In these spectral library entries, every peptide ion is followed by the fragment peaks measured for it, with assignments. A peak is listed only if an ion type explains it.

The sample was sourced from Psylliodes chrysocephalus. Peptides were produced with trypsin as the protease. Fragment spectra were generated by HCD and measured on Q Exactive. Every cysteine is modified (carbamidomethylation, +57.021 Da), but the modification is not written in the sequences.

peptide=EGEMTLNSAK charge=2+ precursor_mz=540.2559
<peaks>
1. mz 84.045 intens 40 imm. E-H2O
2. mz 84.081 intens 10 imm. K-NH3
3. mz 86.097 intens 100 imm. L/I
4. mz 102.055 intens 41 a1
5. mz 104.053 intens 21 imm. M
6. mz 129.102 intens 28 y1-H2O
7. mz 130.086 intens 16 y1-NH3
8. mz 147.113 intens 53 y1
9. mz 169.061 intens 28 b2-H2O
10. mz 187.071 intens 23 b2
11. mz 218.149 intens 10 y2
12. mz 298.103 intens 58 b3-H2O
13. mz 305.181 intens 21 y3
14. mz 316.114 intens 17 b3
15. mz 419.224 intens 44 y4
16. mz 532.307 intens 50 y5
17. mz 633.356 intens 83 y6
18. mz 764.394 intens 38 y7
</peaks>
Confidence in the match: near certain

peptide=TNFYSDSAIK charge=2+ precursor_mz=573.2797
<peaks>
1. mz 84.081 intens 20 imm. K-NH3
2. mz 86.097 intens 81 imm. L/I
3. mz 87.056 intens 8 imm. N
4. mz 120.081 intens 100 imm. F
5. mz 129.102 intens 29 y1-H2O
6. mz 130.086 intens 19 y1-NH3
7. mz 136.076 intens 27 imm. Y
8. mz 147.113 intens 41 y1
9. mz 199.072 intens 9 b2-NH3
10. mz 216.098 intens 56 b2
11. mz 242.186 intens 8 y2-H2O
12. mz 260.195 intens 8 y2
13. mz 345.156 intens 8 b3-H2O
14. mz 418.266 intens 8 y4
15. mz 516.261 intens 13 y5-NH3
16. mz 620.327 intens 30 y6
17. mz 783.387 intens 25 y7
18. mz 930.458 intens 23 y8
</peaks>
Confidence in the match: near certain

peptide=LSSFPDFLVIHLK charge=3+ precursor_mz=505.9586
<peaks>
1. mz 110.072 intens 9 imm. H
2. mz 120.081 intens 100 imm. F
3. mz 129.102 intens 12 y1-H2O
4. mz 130.086 intens 4 y1-NH3
5. mz 147.113 intens 17 y1
6. mz 173.129 intens 37 a2
7. mz 183.113 intens 7 b2-H2O
8. mz 185.092 intens 7 internal-PD-CO
9. mz 201.123 intens 26 b2
10. mz 207.113 intens 37 internal-SF-CO
11. mz 213.087 intens 32 internal-PD
12. mz 233.165 intens 7 internal-FL-CO
13. mz 235.108 intens 10 internal-SF
14. mz 251.150 intens 18 internal-IH
15. mz 260.196 intens 15 y2
16. mz 261.160 intens 4 internal-FL
17. mz 270.146 intens 13 b3-H2O
18. mz 350.218 intens 12 internal-VIH
19. mz 360.154 intens 29 internal-FPD
20. mz 397.255 intens 32 y3
21. mz 463.302 intens 9 internal-LVIH
22. mz 473.240 intens 4 internal-PDFL
23. mz 510.340 intens 34 y4
24. mz 541.324 intens 58 y9^2+
25. mz 572.307 intens 9 internal-PDFLV
26. mz 609.409 intens 38 y5
27. mz 614.857 intens 11 y10^2+
28. mz 722.495 intens 23 y6
29. mz 869.555 intens 18 y7
30. mz 984.588 intens 15 y8
31. mz 1081.639 intens 29 y9
</peaks>
Confidence in the match: near certain